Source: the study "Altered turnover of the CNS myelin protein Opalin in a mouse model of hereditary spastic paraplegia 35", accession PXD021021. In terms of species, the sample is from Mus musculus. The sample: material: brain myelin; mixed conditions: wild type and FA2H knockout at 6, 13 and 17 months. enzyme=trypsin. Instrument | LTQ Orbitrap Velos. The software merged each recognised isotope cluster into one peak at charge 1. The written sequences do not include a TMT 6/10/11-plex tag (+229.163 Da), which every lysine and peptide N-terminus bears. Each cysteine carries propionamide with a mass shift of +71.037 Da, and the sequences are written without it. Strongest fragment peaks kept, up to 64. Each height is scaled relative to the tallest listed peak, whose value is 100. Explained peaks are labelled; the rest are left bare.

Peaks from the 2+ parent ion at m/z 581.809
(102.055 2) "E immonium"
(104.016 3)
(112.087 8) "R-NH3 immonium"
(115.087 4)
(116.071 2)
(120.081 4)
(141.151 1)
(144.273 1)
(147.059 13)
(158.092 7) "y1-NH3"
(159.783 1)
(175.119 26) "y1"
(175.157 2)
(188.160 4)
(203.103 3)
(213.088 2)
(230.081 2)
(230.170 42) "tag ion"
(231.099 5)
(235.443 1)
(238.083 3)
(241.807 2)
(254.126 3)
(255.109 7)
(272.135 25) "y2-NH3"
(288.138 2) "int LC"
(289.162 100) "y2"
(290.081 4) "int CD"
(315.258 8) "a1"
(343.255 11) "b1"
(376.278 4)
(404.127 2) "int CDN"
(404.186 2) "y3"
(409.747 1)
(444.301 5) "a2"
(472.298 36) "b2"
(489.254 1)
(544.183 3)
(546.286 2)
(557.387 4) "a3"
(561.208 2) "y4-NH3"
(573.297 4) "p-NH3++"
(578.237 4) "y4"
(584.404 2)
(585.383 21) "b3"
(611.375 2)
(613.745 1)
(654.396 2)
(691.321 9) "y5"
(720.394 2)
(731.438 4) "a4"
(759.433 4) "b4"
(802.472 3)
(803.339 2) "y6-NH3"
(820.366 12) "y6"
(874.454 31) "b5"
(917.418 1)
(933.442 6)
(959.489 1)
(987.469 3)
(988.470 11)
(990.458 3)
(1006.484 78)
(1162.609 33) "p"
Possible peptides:
1. LELCDNR: 99%
Modifications: only the fixed ones | Cleavages seen: 6 of 6 | Protein's organism: Mus musculus